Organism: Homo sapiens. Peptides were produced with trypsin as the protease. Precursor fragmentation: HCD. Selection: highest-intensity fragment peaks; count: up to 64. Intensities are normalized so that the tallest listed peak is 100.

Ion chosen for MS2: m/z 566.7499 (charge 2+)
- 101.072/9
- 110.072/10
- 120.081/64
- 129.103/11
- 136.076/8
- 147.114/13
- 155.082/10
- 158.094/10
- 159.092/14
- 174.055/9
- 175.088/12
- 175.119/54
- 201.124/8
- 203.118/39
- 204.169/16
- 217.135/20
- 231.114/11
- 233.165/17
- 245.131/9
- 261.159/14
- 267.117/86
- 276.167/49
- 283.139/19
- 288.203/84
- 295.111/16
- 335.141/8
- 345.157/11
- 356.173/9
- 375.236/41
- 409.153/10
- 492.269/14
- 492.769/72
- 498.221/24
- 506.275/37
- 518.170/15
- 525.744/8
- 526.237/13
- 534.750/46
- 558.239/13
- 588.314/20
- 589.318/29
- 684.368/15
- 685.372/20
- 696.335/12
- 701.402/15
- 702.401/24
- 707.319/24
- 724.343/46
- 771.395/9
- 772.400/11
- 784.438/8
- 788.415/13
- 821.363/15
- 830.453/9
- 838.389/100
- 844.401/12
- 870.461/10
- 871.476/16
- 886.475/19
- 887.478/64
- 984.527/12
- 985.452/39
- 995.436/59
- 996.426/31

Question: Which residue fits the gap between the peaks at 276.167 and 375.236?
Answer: Taking the difference yields 99.069, in agreement with valine (V), residue mass 99.068.

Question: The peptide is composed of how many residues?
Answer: It has 8 residues.

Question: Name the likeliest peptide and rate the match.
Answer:
* M(+15.99)FNW(+31.99)MVTR (90%)

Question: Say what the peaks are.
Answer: 838.389 (y6) | 267.117 (a2) | 120.081 (Imm-F) | 175.119 (y1) | 276.167 (y2) | 534.750 (prec-CH4SO(2+)) | 724.343 (y5) | 375.236 (y3) | 985.452 (y7) | 506.275 (y4) | 707.319 (y5-NH3) | 295.111 (b2) | 821.363 (y6-NH3) | 159.092 (Imm-W) | 558.239 (prec-NH3(2+)) | 345.157 (b3-CH4SO) | 231.114 (b2-CH4SO) | 158.094 (y1-NH3) | 409.153 (b3) | 245.131 (y4-NH3(2+)) | 201.124 (int VT)